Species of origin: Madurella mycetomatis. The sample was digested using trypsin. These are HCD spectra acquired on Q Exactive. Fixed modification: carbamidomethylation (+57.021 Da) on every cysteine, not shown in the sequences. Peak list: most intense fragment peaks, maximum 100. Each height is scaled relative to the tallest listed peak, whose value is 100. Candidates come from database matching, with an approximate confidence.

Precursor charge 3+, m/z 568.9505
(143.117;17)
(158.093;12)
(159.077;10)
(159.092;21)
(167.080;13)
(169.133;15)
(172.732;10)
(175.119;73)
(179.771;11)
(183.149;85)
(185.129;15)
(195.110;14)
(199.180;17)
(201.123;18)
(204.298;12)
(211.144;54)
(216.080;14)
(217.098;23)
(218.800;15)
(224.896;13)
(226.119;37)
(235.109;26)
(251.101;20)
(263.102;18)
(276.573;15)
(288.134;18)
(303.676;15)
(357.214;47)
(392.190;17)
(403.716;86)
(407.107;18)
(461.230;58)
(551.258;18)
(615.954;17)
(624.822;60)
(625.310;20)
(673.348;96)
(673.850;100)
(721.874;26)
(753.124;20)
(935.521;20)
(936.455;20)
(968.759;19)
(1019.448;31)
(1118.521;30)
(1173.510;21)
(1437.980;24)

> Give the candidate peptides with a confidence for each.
{"FDPPIVDDAEFQRR": "99%"}

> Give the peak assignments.
158.093 [y1-NH3]; 175.119 [y1]; 235.109 [a2]; 263.102 [b2]; 303.676 [y4++]; 403.716 [y6++]; 461.230 [y7++]; 624.822 [y10++]; 673.348 [y11++]; 673.850 [y11++ isotope]; 721.874 [y12++]; 1019.448 [y8-NH3]; 1118.521 [y9-NH3]

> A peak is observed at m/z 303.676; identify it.
m/z 303.676: y4++, the last 4 residues (FQRR), charge 2+.

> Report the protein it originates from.
Early meiotic induction protein 1 (MMYC01_202035, A0A175WFF8), residues 229 to 242.

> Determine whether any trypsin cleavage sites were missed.
Cleavage was missed after R13, for a total of 1.

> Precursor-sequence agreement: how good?
The theoretical value, m/z 568.9495, yields a relative error of +1.7 ppm.